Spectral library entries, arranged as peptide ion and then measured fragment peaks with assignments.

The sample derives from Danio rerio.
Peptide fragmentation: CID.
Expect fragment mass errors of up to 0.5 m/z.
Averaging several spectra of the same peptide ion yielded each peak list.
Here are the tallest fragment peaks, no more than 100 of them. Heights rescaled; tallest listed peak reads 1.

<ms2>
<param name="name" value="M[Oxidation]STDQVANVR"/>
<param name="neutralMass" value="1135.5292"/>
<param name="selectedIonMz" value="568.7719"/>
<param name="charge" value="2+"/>
<mz_array>559.80 550.80 459.40 560.40 551.40 801.40 389.20 558.40 460.20 388.40 560.80 902.40 686.60 559.00 442.80 802.00 561.40 768.60 274.20 559.40 433.20 543.20 235.00 537.20 542.80 434.40 519.20 451.00 387.40 749.40 536.80 563.20 371.20 426.20 698.80 581.40 534.20 884.60 686.20 530.80 532.00 550.20 388.80 552.40 846.40 528.80 607.40 579.20 538.20 467.80 493.80 750.60 546.20 501.00 625.40 557.80 687.60 678.40 553.60 561.80 503.20 522.80 443.80 562.40 411.20 544.80 479.60 481.20 802.40 473.00 530.20 962.40 511.80 443.40 664.20 512.80 537.80 849.60 548.20 505.80 885.40 529.40 445.20 453.00 597.20 494.80 495.20 234.00 508.20 562.80 510.00 553.00 455.80 526.20 989.40 556.80 930.60 535.40 497.20 461.20</mz_array>
<intensity_array>1.00 0.84 0.73 0.55 0.50 0.34 0.34 0.30 0.30 0.29 0.28 0.26 0.25 0.25 0.24 0.23 0.22 0.22 0.21 0.20 0.20 0.20 0.20 0.19 0.19 0.18 0.17 0.17 0.17 0.16 0.16 0.15 0.14 0.14 0.13 0.13 0.13 0.13 0.13 0.12 0.12 0.12 0.12 0.12 0.12 0.12 0.12 0.12 0.11 0.11 0.11 0.11 0.11 0.11 0.11 0.11 0.10 0.10 0.10 0.10 0.10 0.10 0.10 0.10 0.10 0.10 0.10 0.10 0.10 0.10 0.09 0.09 0.09 0.09 0.09 0.09 0.09 0.09 0.09 0.09 0.09 0.09 0.09 0.08 0.08 0.08 0.08 0.08 0.08 0.08 0.08 0.08 0.08 0.08 0.08 0.08 0.08 0.08 0.08 0.08</intensity_array>
<ion>"precursor-H2O++" "" "y4+" "" "" "y7+" "" "y5+" "y4+ 13C" "y3+" "" "y8+" "y6+" "" "" "" "" "" "y2+" "" "b4-H2O+" "" "b2+" "" "" "" "" "" "" "b7+" "" "" "" "" "" "" "" "" "" "" "" "" "" "" "b8-NH3+" "" "" "b5+" "" "" "" "" "" "" "" "" "y6+ 13C" "b6+" "" "" "" "" "" "" "" "" "" "" "" "" "" "b9+" "" "" "" "" "" "" "" "" "" "" "" "" "" "" "" "" "" "" "" "" "" "" "y9+" "" "" "" "" ""</ion>
</ms2>
Assignment confidence: high

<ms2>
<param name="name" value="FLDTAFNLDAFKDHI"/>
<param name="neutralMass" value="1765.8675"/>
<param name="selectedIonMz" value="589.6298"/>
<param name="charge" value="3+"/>
<mz_array>754.00 754.40 584.00 583.60 745.00 610.40 696.80 233.00 745.40 610.80 584.40 696.40 261.20 697.40 746.40 810.40 645.80 646.40 755.80 611.40 688.40 548.40 811.00 697.80 688.80 674.20 611.80 536.80 646.80 234.20 576.20 689.40 735.80 687.60 801.40 376.40 546.40 679.40 768.60 601.80 730.40 731.60 477.20 812.00 263.00 471.20 802.40 530.20 549.40 553.80 819.20 689.80 734.00 612.40 845.60 699.00 346.40 811.40 555.20 497.00 529.80 958.60 512.20 778.40 581.40 809.00 736.40 741.00 756.80 679.80 827.40</mz_array>
<intensity_array>1.00 0.86 0.28 0.21 0.18 0.17 0.13 0.13 0.13 0.12 0.11 0.10 0.10 0.07 0.06 0.06 0.06 0.05 0.05 0.04 0.04 0.04 0.04 0.04 0.03 0.03 0.03 0.03 0.02 0.02 0.02 0.02 0.02 0.02 0.02 0.02 0.02 0.02 0.02 0.02 0.02 0.02 0.02 0.02 0.02 0.02 0.02 0.02 0.01 0.01 0.01 0.01 0.01 0.01 0.01 0.01 0.01 0.01 0.01 0.01 0.01 0.01 0.01 0.01 0.01 0.01 0.01 0.01 0.01 0.01 0.01</intensity_array>
<ion>"y13++" "" "precursor-H2O+++" "" "y13-H2O++" "y10++" "y12++" "a2+" "" "" "" "" "b2+" "" "" "y14++" "y11++" "" "" "" "" "b5+" "" "" "" "" "" "y9++" "" "" "" "" "" "" "" "" "" "" "" "" "" "" "" "" "" "" "" "" "b5+ 13C" "" "" "" "" "" "" "" "" "" "" "" "" "" "" "" "" "" "" "" "" "" ""</ion>
</ms2>
Assignment confidence: high

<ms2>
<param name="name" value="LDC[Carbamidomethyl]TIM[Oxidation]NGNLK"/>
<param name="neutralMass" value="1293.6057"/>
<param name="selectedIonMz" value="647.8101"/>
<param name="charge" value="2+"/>
<mz_array>692.40 533.80 639.40 638.80 534.40 545.40 693.40 593.40 805.40 639.80 906.60 603.40 585.40 524.80 593.80 630.40 534.80 640.40 630.80 525.40 431.40 389.20 525.80 806.40 907.60 584.40 750.40 575.40 546.40 1148.60 584.80 694.40 472.20 594.40 602.80 260.20 591.40 642.00 592.40 594.80 641.40 501.80 357.20 1131.60 494.40 586.40 675.40 628.40 1067.40 616.40 526.40 640.80 615.80 604.40 528.40 517.40 535.40 807.60 908.60 516.80 479.80 1035.60 1149.60 1018.40 432.00 473.20 381.20 574.80 632.40 607.40 591.80 629.80 1132.60 751.40 399.40 229.00 631.80 374.40 789.40 617.00 698.00 556.80 576.40 732.40 847.40 637.00 1066.60 626.40 479.40 607.80 490.40 631.40 905.40 375.40 686.40 596.20 788.40 733.40 629.40 940.40</mz_array>
<intensity_array>1.00 0.88 0.68 0.62 0.60 0.53 0.41 0.38 0.37 0.32 0.30 0.28 0.25 0.25 0.22 0.21 0.21 0.20 0.20 0.19 0.18 0.17 0.16 0.15 0.15 0.14 0.14 0.14 0.13 0.13 0.13 0.12 0.12 0.11 0.11 0.11 0.10 0.10 0.10 0.09 0.09 0.09 0.09 0.09 0.09 0.09 0.09 0.09 0.09 0.08 0.08 0.08 0.08 0.08 0.08 0.08 0.08 0.08 0.08 0.08 0.07 0.07 0.07 0.07 0.07 0.07 0.07 0.07 0.07 0.07 0.07 0.07 0.07 0.07 0.07 0.07 0.06 0.06 0.06 0.06 0.06 0.06 0.06 0.06 0.06 0.06 0.06 0.06 0.05 0.05 0.05 0.05 0.05 0.05 0.05 0.05 0.05 0.05 0.05 0.05</intensity_array>
<ion>"y6+" "y9++" "" "precursor-H2O++" "" "y5+" "y6+ 13C" "" "y7+" "" "y8+" "b5+" "b5-H2O+" "" "" "" "" "" "" "" "y4+" "b3+" "" "y7+ 13C" "y8+ 13C" "" "b6+" "a5+" "y5+ 13C" "b10+" "" "" "b4-H2O+" "" "" "y2+" "y10++" "" "" "" "" "" "" "b10-NH3+" "" "b5-H2O+ 13C" "y6-NH3+" "" "" "" "" "" "" "b5+ 13C" "y5-NH3+" "" "" "" "" "" "" "b9+" "b10+ 13C" "b9-NH3+" "" "" "" "" "" "" "" "" "b10-NH3+ 13C" "b6+ 13C" "" "" "" "y3+" "" "" "" "" "" "b6-H2O+" "b7-NH3+" "" "y9+" "" "" "" "b4+" "" "" "" "" "" "y7-NH3+" "" "" ""</ion>
</ms2>
Assignment confidence: high